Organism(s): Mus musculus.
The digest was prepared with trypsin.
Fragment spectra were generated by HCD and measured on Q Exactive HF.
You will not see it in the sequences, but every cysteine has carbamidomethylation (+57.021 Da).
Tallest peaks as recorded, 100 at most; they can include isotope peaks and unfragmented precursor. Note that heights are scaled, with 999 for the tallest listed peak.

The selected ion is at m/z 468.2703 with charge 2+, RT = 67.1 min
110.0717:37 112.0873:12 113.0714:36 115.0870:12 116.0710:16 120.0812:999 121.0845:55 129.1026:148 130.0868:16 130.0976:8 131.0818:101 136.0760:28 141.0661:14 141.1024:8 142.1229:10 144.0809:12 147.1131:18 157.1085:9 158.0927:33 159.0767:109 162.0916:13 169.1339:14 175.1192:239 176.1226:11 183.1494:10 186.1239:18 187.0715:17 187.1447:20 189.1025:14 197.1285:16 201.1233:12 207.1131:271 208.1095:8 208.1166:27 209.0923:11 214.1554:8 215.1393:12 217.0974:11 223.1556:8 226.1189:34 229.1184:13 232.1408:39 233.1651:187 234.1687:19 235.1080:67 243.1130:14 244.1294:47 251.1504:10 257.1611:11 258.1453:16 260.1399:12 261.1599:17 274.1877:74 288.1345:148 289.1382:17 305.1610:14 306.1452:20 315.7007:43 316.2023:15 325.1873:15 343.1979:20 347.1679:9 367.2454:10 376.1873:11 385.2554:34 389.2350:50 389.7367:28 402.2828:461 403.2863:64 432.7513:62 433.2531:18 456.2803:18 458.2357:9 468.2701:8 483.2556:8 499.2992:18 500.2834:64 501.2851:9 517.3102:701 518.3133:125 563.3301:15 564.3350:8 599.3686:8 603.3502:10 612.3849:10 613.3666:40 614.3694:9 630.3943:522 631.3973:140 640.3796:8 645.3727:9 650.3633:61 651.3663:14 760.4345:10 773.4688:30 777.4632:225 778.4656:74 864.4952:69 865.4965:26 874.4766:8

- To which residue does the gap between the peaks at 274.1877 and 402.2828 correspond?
  With a residue mass of 128.0950, lysine (K) matches the gap of 128.0951.

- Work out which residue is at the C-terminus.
  R = arginine.

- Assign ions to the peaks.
  Imm-R-NH3 at 112.0873 | Imm-F at 120.0812 | Imm-F iso1 at 121.0845 | a2 at 131.0818 | b2-H2O at 141.0661 | y1-H2O at 157.1085 | y1-NH3 at 158.0927 | b2 at 159.0767 | y1 at 175.1192 | y1 iso1 at 176.1226 | ID-CO internal at 201.1233 | SF-CO internal at 207.1131 | SF-CO internal iso1 at 208.1166 | SF-H2O internal at 217.0974 | ID internal at 229.1184 | FI-CO internal at 233.1651 | FI-CO internal iso1 at 234.1687 | SF internal at 235.1080 | DK internal at 244.1294 | y2-NH3 at 257.1611 | FI internal at 261.1599 | y2 at 274.1877 | b3-H2O at 288.1345 | b3-H2O iso1 at 289.1382 | b3 at 306.1452 | y5++ at 315.7007 | y5++ iso1 at 316.2023 | DKV internal at 343.1979 | FID internal at 376.1873 | y3-NH3 at 385.2554 | y6++ at 389.2350 | y6++ iso1 at 389.7367 | y3 at 402.2828 | y3 iso1 at 403.2863 | y7++ at 432.7513 | y7++ iso1 at 433.2531 | IDKV internal at 456.2803 | prec++ at 468.2701 | y4-H2O at 499.2992 | y4-NH3 at 500.2834 | y4-NH3 iso1 at 501.2851 | y4 at 517.3102 | y4 iso1 at 518.3133 | y5-H2O at 612.3849 | y5-NH3 at 613.3666 | y5-NH3 iso1 at 614.3694 | y5 at 630.3943 | y5 iso1 at 631.3973 | y6-NH3 at 760.4345 | y6 at 777.4632 | y6 iso1 at 778.4656 | y7 at 864.4952 | y7 iso1 at 865.4965

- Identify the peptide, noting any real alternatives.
  ASFIDKVR (very high, 99%)

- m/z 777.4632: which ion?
  m/z 777.4632, ion y6, the last 6 residues (FIDKVR), charge 1+.

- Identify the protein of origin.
  Keratin, type II cytoskeletal 73 (Krt73, Q6NXH9), residues 143 to 150 (not unique: other genes encoding it, 23).